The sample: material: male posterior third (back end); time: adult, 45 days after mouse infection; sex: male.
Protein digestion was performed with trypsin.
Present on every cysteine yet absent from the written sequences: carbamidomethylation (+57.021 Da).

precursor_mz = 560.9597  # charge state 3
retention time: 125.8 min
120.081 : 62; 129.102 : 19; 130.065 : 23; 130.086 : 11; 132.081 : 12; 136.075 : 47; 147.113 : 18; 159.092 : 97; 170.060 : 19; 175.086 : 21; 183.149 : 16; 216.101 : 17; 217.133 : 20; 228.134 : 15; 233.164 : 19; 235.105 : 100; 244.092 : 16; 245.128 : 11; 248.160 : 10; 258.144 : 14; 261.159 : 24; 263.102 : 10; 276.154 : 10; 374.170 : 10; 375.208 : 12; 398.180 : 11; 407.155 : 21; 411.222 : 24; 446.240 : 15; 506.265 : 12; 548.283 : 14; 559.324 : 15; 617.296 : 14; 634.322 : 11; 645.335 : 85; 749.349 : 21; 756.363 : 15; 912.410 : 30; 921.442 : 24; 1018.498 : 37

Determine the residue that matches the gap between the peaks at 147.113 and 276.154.
They sit 129.041 apart, and that matches glutamate (E) (residue mass 129.043).

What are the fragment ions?
ion	m/z
immonium F	120.081
immonium Y	136.075
y7	912.410
b2	261.159
internal YDQ	407.155
y6	749.349
y1-H2O	129.102
a2	233.164
y1	147.113
internal FVQA	446.240
b5	559.324
y2-H2O	258.144
y5-NH3	617.296
y4	506.265
y1-NH3	130.086
y5	634.322
y2	276.154

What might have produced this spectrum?
IFVQAPIYDQMVEK - 0.99

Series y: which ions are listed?
y1, y2, y4, y5, y6 and y7.

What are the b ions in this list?
b2 and b5.

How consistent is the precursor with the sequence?
Calculation gives m/z 560.9604, hence an error of -1.2 ppm.